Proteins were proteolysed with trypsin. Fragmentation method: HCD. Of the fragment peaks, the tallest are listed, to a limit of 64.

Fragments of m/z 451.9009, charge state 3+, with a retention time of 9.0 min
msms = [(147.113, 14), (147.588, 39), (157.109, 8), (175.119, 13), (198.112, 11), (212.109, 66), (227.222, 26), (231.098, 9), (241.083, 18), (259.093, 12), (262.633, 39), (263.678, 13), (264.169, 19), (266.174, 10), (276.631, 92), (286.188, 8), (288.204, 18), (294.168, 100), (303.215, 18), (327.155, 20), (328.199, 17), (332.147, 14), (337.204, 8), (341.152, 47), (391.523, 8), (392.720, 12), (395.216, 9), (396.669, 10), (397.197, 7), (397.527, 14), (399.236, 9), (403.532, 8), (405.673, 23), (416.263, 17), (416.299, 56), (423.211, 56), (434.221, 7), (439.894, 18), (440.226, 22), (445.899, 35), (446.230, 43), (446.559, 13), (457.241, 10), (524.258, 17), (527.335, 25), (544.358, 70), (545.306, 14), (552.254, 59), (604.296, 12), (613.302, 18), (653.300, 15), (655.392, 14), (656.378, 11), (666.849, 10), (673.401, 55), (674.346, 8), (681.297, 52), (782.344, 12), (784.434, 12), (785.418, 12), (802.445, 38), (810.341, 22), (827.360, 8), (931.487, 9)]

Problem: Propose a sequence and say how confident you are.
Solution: RHEEEEQLRK [99%]

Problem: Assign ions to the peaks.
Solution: b2 at 294.168 | b4++ at 276.631 | y4 at 544.358 | b3++ at 212.109 | b4 at 552.254 | b3 at 423.211 | y3 at 416.299 | y5 at 673.401 | b5 at 681.297 | b5++ at 341.152 | precursor-NH3+++ at 446.230 | b2++ at 147.588 | y6 at 802.445 | precursor-H2O+++ at 445.899 | y4-NH3 at 527.335 | b6++ at 405.673 | b6 at 810.341 | y4-NH3++ at 264.169 | EE-H2O internal at 241.083 | y2 at 303.215 | y5-H2O++ at 328.199 | a4 at 524.258 | a5 at 653.300 | y5-H2O at 655.392 | y1 at 147.113 | b5-H2O++ at 332.147 | y6-H2O at 784.434 | EE internal at 259.093 | y6-H2O++ at 392.720 | b9++ at 604.296 | y6-NH3 at 785.418 | a6 at 782.344 | y5-NH3 at 656.378 | b6-H2O++ at 396.669 | a2 at 266.174 | y7-H2O++ at 457.241 | EE-CO internal at 231.098 | a3 at 395.216 | y7 at 931.487 | y5++ at 337.204 | y2-NH3 at 286.188